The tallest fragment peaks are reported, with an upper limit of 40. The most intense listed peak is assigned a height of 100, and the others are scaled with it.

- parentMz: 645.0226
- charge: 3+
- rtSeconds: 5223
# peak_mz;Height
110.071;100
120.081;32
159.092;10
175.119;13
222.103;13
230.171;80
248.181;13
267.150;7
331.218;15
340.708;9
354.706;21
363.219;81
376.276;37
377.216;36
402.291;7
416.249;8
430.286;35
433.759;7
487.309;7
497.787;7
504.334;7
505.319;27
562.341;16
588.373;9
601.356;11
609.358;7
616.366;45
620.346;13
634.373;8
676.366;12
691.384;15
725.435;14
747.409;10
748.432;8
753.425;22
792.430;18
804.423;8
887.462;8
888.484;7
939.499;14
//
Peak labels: 376.28 (y1); 505.32 (y2); 620.35 (y3); 691.38 (y4); 792.43 (y5); 939.50 (y6); 331.22 (b1); 430.29 (b2); 616.37 (b3); 753.43 (b4); 377.22 (b4 2+); 433.76 (b5 2+); 497.79 (b6 2+); 487.31 (y2-H2O); 402.29 (a2); 588.37 (a3); 725.44 (a4); 110.07 (imm. H); 120.08 (imm. F); 159.09 (imm. W); 230.17 (intact tag)
Best match: (tmt)-TVWHIQFTADEK(tmt)
ID confidence: near certain, 99%
Mass error: -2.6 ppm
Bond coverage: 11 of 11
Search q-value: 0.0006
From protein: Apoptotic protease-activating factor 1 (APAF1, O14727)
Residues: 1005-1016
Organism: Homo sapiens

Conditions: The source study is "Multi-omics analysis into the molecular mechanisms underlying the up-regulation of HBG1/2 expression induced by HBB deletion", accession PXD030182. Species: Homo sapiens. Conditions of this sample: strain: HUDEP2; material: cells; mixed conditions: wild type and HBB knockout. The digesting enzyme was trypsin. Setup: LTQ Orbitrap, HCD.